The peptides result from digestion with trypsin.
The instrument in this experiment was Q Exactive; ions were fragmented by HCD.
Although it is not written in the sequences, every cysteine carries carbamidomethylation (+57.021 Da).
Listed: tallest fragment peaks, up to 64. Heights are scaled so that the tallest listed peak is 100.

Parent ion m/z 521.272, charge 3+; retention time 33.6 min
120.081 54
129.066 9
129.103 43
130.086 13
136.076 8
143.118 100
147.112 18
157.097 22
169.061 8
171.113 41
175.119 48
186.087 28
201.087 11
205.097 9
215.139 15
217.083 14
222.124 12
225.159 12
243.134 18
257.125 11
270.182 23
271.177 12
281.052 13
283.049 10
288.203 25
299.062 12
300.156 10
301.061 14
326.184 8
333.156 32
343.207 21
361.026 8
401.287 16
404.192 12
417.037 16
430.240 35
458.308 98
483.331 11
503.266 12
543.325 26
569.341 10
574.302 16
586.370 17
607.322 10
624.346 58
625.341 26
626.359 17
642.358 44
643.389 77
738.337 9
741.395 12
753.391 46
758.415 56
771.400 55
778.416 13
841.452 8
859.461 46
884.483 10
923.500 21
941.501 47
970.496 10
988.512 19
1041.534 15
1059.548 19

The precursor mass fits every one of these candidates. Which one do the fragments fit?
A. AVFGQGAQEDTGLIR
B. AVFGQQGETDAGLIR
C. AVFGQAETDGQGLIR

C: AVFGQAETDGQGLIR. Matched b and y ions: 7 for A, 7 for B and 14 for C.

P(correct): 99%
Matched peaks: 175.119 = y1; 288.203 = y2; 401.287 = y3; 458.308 = y4; 586.370 = y5; 643.389 = y6; 758.415 = y7; 859.461 = y8; 430.240 = y8 2+; 988.512 = y9; 1059.548 = y10; 171.113 = b2; 503.266 = b5; 574.302 = b6; 271.177 = y2-NH3; 569.341 = y5-NH3; 626.359 = y6-NH3; 741.395 = y7-NH3; 841.452 = y8-H2O; 970.496 = y9-H2O; 1041.534 = y10-H2O; 143.118 = a2; 186.087 = internal-GQ; 201.087 = internal-AE; 205.097 = internal-FG; 217.083 = internal-TD; 257.125 = internal-GQA; 333.156 = internal-FGQ; 404.192 = internal-FGQA; 120.081 = immonium F